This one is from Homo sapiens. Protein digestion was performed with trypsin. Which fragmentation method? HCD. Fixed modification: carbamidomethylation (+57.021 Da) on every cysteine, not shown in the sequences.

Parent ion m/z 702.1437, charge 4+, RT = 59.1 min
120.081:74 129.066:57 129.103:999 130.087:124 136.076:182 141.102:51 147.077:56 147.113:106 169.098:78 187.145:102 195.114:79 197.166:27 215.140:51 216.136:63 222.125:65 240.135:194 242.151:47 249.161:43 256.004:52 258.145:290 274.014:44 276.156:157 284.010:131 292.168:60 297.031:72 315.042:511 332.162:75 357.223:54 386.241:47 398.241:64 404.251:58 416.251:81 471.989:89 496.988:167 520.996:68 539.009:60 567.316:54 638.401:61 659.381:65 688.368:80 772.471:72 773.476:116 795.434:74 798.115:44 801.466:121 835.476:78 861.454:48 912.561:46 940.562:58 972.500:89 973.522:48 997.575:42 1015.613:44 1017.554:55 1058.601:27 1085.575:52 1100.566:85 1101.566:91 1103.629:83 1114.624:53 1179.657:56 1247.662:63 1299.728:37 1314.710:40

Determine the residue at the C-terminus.
Lysine (K)

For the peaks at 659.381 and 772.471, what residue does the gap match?
Here the gap is 113.090, a match for leucine or isoleucine (L/I) with its residue mass of 113.084.

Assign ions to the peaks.
mz,ion
147.11,y1
276.16,y2
404.25,y3
567.32,y4
861.45,y6
1017.55,y7
1247.66,y9
688.37,y10^2
795.43,y12^2
416.25,b4
659.38,b6
772.47,b7
940.56,b9
1103.63,b10
129.10,y1-H2O
130.09,y1-NH3
258.15,y2-H2O
386.24,y3-H2O
398.24,b4-H2O
147.08,a2
912.56,a9
332.16,internal PAY
357.22,internal ISR
120.08,imm(F)
136.08,imm(Y)

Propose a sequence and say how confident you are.
- SSKISRLPAYLTIQMVRFFYKEK, confident, 99%

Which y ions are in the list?
y1, y2, y3, y4, y6, y7, y9, y10 and y12.

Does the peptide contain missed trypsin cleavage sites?
The peptide has 4, after K3, R6, R17 and K21.

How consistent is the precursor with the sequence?
The mass error is +1.6 ppm, as the calculated m/z is 702.1426.